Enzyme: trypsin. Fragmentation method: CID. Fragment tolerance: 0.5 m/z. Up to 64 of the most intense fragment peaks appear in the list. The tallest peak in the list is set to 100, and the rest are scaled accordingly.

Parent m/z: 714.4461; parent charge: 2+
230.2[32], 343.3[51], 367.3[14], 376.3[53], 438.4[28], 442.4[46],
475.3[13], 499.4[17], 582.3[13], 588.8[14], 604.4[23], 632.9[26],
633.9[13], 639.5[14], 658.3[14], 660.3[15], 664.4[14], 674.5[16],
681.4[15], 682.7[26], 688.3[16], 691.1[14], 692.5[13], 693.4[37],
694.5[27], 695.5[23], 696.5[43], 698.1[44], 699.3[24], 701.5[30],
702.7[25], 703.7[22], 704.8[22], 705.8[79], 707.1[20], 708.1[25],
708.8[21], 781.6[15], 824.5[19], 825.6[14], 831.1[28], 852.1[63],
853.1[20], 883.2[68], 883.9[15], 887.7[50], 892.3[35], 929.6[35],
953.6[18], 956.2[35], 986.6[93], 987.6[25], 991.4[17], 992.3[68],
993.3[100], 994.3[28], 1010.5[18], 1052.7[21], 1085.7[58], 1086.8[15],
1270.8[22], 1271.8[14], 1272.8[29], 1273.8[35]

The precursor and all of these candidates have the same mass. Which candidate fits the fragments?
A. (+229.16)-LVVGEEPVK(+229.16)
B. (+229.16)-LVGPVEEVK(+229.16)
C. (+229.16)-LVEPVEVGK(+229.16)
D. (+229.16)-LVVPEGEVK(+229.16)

B, which is (+229.16)-LVGPVEEVK(+229.16).

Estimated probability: 99%
What each peak is:
m/z 376.3: y1
m/z 475.3: y2
m/z 604.4: y3
m/z 367.3: y4++
m/z 929.6: y6
m/z 986.6: y7
m/z 1085.7: y8
m/z 343.3: b1
m/z 442.4: b2
m/z 499.4: b3
m/z 824.5: b6
m/z 953.6: b7
m/z 1052.7: b8
m/z 705.8: prec-H2O++
m/z 987.6: y7 13C
m/z 1086.8: y8 13C